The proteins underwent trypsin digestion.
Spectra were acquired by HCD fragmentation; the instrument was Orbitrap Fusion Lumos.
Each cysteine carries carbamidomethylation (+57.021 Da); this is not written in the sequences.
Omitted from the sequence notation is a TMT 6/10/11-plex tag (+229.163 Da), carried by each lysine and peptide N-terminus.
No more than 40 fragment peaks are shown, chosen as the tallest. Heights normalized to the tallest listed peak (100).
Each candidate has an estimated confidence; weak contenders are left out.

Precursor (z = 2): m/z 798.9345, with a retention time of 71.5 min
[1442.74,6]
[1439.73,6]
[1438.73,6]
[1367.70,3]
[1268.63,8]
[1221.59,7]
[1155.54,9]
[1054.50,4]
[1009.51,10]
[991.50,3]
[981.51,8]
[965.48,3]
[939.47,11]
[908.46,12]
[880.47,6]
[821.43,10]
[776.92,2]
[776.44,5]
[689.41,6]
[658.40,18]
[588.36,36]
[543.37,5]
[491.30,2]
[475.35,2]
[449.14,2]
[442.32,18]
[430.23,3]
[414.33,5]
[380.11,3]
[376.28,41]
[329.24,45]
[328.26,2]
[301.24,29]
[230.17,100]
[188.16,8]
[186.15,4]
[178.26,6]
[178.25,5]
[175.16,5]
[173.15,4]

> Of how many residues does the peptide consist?
10 residues long.

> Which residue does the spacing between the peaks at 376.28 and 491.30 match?
The two peaks differ by 115.02; this matches aspartate (D), residue mass 115.03.

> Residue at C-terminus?
That is lysine (K).

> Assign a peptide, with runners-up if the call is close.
{"VITDM(+31.99)STPDK": "90%"}

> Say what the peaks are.
intact tag at 230.17, a1 at 301.24, b1 at 329.24, y1 at 376.28, int(TDM(+31.99)) at 380.11, a2 at 414.33, b2 at 442.32, y2 at 491.30, b3 at 543.37, y3 at 588.36, b4 at 658.40, y4 at 689.41, y5 at 776.44, b5 at 821.43, a6 at 880.47, b6 at 908.46, y6 at 939.47, a7 at 981.51, b7-H2O at 991.50, b7 at 1009.51, y7 at 1054.50, y8 at 1155.54, b9 at 1221.59, y9 at 1268.63